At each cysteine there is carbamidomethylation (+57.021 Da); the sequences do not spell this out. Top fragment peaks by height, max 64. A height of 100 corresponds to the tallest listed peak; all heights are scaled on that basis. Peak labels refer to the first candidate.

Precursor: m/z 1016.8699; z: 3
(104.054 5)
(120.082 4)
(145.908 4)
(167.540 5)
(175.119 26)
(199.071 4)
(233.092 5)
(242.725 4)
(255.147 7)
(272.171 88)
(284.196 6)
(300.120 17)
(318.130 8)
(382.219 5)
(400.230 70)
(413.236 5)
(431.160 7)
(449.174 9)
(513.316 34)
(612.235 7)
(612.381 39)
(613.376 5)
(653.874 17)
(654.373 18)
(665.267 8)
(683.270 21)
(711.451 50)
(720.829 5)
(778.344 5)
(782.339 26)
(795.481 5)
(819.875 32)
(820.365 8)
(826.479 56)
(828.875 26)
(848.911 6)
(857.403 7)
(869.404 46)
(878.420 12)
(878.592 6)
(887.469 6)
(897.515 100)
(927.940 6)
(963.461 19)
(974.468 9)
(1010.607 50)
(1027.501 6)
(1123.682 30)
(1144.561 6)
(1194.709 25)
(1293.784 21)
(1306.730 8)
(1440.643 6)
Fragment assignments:
104.054: immonium M
175.119: y1
199.071: b2-H2O
255.147: y2-NH3
272.171: y2
284.196: internal VAL
300.120: b3-H2O
318.130: b3
382.219: y3-H2O
400.230: y3
431.160: b4-H2O
449.174: b4
513.316: y4
612.235: b5
612.381: y5
665.267: b6-H2O
683.270: b6
711.451: y6
720.829: b14^2+
778.344: b15^2+
782.339: b7
819.875: b16-H2O^2+
820.365: b16-NH3^2+
826.479: y7
828.875: b16^2+
869.404: b17-H2O^2+
878.420: b17^2+
897.515: y8
927.940: b18^2+
963.461: b19^2+
1010.607: y9
1123.682: y10
1194.709: y11
1293.784: y12
First choice: DTTMYAVSADSKGLDTVVALLADVVLQPR
Match probability: 0.99
Elemental formula: C133H222N34O45S
Calculated monoisotopic mass: 3047.5849 Da
Precursor mass error: +1.0 ppm
Share of listed intensity explained: 87%
Cleavages seen: 20 of 28
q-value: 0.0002
From protein: Mitochondrial-processing peptidase subunit alpha (PMPCA, Q10713)
Position in protein: 147-175
Protein's organism: Homo sapiens
Neutral mass: 3047.588 Da

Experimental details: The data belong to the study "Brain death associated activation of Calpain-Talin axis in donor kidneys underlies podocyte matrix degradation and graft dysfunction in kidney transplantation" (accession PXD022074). The sample material stems from Homo sapiens. Conditions of this sample: run type: fraction series; material: kidney cortex biopsy, pooled; fraction: gel slice 13. The digesting enzyme was trypsin. The spectra were recorded on Q Exactive HF.